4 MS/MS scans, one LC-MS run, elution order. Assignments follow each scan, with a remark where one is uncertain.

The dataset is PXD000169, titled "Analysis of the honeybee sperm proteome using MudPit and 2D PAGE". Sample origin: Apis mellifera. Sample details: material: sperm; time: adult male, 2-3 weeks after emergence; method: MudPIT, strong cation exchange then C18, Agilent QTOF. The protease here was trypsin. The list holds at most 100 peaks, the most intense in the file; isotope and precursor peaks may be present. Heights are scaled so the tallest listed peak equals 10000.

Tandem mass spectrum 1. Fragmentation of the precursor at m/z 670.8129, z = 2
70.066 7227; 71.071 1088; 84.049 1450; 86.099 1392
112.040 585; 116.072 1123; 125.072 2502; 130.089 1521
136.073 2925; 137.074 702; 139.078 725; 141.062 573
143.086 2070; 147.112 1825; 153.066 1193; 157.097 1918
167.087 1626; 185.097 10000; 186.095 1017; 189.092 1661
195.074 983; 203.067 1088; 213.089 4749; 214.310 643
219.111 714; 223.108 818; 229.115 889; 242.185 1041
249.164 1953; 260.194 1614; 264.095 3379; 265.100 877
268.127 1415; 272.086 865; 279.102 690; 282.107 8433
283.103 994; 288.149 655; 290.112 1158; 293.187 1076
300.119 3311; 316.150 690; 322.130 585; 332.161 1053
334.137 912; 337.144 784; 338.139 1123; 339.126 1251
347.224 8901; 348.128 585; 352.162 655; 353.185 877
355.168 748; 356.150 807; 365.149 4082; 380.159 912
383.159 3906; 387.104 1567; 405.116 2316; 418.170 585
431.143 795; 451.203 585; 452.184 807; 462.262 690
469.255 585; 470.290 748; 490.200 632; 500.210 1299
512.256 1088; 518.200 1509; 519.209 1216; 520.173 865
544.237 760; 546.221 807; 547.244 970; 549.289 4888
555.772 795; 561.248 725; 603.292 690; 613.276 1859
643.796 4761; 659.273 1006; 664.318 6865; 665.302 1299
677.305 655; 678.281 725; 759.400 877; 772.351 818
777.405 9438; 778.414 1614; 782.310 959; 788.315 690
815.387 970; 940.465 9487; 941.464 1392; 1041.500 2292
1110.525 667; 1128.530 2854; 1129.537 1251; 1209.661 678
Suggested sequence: unknown

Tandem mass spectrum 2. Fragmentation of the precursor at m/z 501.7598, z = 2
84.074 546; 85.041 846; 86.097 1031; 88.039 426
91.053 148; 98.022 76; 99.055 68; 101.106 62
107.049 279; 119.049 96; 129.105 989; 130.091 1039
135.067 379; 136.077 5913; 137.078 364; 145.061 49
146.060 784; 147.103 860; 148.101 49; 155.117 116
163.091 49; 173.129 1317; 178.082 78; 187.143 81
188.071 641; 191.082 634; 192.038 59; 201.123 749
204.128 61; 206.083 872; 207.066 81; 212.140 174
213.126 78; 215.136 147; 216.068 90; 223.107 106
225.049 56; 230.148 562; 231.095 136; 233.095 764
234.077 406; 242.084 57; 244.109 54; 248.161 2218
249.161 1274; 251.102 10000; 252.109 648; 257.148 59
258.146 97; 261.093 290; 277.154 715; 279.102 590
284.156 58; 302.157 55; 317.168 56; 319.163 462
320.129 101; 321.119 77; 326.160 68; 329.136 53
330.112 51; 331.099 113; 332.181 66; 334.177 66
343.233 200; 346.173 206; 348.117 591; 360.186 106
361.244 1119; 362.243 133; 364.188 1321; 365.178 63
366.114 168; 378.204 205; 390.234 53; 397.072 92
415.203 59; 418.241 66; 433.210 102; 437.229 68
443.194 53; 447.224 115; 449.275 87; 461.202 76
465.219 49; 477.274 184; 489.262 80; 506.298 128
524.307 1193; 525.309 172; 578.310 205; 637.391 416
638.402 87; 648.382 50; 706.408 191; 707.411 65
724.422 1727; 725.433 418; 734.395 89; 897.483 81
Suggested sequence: DYSIYLTK
Estimated confidence: 95%
Runners-up: none found
Elemental formula: C47H71N9O15
Calculated monoisotopic mass: 1001.5070 Da
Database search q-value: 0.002
Interpreted peaks: a2 251.102, immonium Y 136.077, y2 248.161, y6 724.422, YSI internal 364.188, SI-CO internal 173.129, IY-CO internal 249.161, y4 524.307, y3 361.244, immonium L/I 86.097, y1-H2O 129.105, SI internal 201.123, IY internal 277.154, a2 isotope 252.109, b3-H2O 348.117, y2-H2O 230.148, a1 88.039, y6 isotope 725.433, y5 637.391, immonium Y isotope 137.078, YSI-H2O internal 346.173, YLT internal 378.204, y3-H2O 343.233, y6-H2O 706.408, SIYL internal 477.274, y4 isotope 525.309, LT internal 215.136, y3 isotope 362.243, y4-H2O 506.298, YLT-H2O internal 360.186, y5 isotope 638.402, LT-CO internal 187.143, b4-H2O 461.202, y6-H2O isotope 707.411, immonium K 101.106, IYL internal 390.234

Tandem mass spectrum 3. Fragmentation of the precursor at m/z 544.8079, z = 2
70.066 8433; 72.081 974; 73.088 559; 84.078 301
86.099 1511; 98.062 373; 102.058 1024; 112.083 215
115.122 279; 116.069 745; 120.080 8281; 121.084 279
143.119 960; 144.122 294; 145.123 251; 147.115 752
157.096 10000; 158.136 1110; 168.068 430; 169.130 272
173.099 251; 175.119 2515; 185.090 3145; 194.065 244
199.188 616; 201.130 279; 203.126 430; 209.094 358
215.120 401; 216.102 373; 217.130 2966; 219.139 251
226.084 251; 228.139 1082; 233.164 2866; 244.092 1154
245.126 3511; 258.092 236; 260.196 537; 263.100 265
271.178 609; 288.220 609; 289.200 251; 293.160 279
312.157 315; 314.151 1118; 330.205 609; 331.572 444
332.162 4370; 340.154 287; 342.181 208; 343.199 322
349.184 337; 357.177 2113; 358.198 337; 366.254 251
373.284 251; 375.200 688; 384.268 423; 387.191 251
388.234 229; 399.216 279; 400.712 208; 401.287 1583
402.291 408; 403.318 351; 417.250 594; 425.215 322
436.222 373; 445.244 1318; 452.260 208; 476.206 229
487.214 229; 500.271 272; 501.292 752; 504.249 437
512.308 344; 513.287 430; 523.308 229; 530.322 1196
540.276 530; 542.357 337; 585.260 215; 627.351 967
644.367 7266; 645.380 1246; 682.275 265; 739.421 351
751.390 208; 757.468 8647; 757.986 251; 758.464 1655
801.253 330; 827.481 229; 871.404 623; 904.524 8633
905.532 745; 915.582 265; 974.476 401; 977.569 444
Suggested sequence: SPFINEIIR
Estimated confidence: 95%
Runners-up: none found
Elemental formula: C50H81N13O14
Calculated monoisotopic mass: 1087.6026 Da
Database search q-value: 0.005
Interpreted peaks: a2 157.096, y6 757.468, y7 904.524, immonium P 70.066, immonium F 120.080, y5 644.367, b3 332.162, PF internal 245.126, b2 185.090, PF-CO internal 217.130, y1 175.119, INE internal 357.177, y6 isotope 758.464, y3 401.287, immonium L/I 86.099, b4 445.244, y5 isotope 645.380, y4 530.322, NE internal 244.092, b3-H2O 314.151, IN internal 228.139, immonium E 102.058, y5-NH3 627.351, y8++ 501.292, y7 isotope 905.532, FIN internal 375.200, y2-NH3 271.178, a4 417.250, FINE internal 504.249, y3 isotope 402.291, immonium F isotope 121.084, NE-H2O internal 226.084

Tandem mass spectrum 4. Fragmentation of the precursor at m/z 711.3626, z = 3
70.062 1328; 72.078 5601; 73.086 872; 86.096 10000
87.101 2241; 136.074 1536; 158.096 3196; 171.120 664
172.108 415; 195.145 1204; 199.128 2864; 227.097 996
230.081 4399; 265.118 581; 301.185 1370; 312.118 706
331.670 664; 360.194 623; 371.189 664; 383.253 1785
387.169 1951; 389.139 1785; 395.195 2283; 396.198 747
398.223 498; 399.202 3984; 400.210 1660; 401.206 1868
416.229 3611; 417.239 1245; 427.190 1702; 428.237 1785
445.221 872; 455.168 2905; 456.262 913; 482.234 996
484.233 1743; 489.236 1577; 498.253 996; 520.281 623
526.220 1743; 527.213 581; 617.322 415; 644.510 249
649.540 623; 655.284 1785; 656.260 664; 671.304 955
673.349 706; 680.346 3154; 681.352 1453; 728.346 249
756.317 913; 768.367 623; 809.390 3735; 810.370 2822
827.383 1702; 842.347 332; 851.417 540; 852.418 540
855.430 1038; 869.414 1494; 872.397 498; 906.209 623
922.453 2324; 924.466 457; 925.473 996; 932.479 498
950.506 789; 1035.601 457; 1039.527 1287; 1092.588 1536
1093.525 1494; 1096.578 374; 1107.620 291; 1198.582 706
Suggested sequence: unknown
Some peaks fit a peptide that may have been co-isolated: TPPEAMELVAGLLEYTPSGR/3 at m/z 711.02, with y4 416.229, y6 680.346, b7 756.317, y7 809.390, b8 869.414, y8 922.453, b10 1039.527